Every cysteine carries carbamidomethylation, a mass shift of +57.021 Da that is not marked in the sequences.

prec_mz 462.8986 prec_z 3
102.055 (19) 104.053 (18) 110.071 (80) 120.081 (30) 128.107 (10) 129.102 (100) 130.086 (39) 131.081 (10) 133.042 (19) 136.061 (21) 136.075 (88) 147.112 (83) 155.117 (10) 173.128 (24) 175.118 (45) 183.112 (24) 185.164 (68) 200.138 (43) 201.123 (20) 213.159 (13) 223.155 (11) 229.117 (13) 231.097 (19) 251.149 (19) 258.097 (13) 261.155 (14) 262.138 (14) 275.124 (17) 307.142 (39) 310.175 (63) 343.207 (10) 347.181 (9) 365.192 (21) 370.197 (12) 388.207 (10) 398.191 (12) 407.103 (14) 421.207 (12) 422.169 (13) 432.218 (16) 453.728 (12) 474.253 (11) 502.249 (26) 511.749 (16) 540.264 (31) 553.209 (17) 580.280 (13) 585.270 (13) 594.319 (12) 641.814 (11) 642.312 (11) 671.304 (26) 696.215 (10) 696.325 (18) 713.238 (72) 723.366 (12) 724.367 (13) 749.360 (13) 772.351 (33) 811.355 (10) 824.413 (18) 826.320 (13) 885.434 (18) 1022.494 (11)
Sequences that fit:
1) NLHHITMTEYK | secure, 99%
PTMs: none; Molecular formula: C61H95N17O18S; Theoretical neutral mass: 1385.6762 Da; Mass error: -1.6 ppm; Share of listed intensity explained: 54%; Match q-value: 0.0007; From protein: 2,3-bisphosphoglycerate-independent phosphoglycerate mutase (LOC116302246, A0A6P8IKM3); Position in protein: 291-301
Ions assigned: 147.112 (y1), 310.175 (y2), 540.264 (y4), 671.304 (y5), 772.351 (y6), 885.434 (y7), 1022.494 (y8), 511.749 (y8^2), 580.280 (y9^2), 365.192 (b3), 502.249 (b4), 129.102 (y1-H2O), 130.086 (y1-NH3), 421.207 (y3-H2O), 347.181 (b3-H2O), 200.138 (a2), 474.253 (a4), 223.155 (internal-LH-CO), 231.097 (internal-TE), 251.149 (internal-LH), 275.124 (internal-HH), 388.207 (internal-LHH), 102.055 (Imm-E), 104.053 (Imm-M), 110.071 (Imm-H), 136.075 (Imm-Y)

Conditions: Taxon: Actinia fragacea. Sample conditions: extract: SDT buffer protein extract, trypsin digest. enzyme=trypsin. Fragment spectra were generated by HCD and measured on Q Exactive HF.